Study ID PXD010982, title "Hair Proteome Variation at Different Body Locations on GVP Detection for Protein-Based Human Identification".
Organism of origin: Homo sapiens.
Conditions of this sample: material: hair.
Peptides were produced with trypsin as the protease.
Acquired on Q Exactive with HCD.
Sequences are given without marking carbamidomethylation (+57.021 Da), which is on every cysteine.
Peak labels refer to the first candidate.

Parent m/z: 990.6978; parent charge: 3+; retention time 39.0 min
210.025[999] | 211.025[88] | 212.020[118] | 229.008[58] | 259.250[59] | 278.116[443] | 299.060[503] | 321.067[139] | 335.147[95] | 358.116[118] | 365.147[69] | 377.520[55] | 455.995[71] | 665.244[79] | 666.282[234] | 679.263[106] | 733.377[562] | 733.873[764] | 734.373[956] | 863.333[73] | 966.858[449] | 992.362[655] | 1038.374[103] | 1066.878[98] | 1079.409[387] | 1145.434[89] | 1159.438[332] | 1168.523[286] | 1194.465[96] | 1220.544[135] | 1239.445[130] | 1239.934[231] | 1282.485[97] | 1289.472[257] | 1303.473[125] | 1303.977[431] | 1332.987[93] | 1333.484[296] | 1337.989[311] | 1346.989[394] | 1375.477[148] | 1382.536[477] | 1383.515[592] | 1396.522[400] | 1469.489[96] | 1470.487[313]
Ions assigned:
  278.12 y2 +VC
  365.15 y3 +S
  1038.37 y8
  1194.47 y9 +R
  679.26 b5
  863.33 b7 +PS
  1282.49 b10 +CCV
  966.86 b15++
  1079.41 b17++ +PQ
  1159.44 b18++ +C
  1239.45 b19++ +C
  1303.47 b20++ +Q
  1346.99 b21++ +S
  1396.52 b22++ +V
  1375.48 y21-H2O++
  1337.99 b21-H2O++
Putative peptide: TTCCRPSCCVSSCCRPQCCQSVC (firm, 99%)
Mods: only the fixed ones
Theoretical neutral mass: 2969.0716 Da
Intensity explained: 29%
Bond coverage: 11 of 22
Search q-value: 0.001
Cleavage: one end was not made by the enzyme
Order not fixed by the main ion series: T1-R5, P6-S7, C8-V10, S11-C14, P16-Q17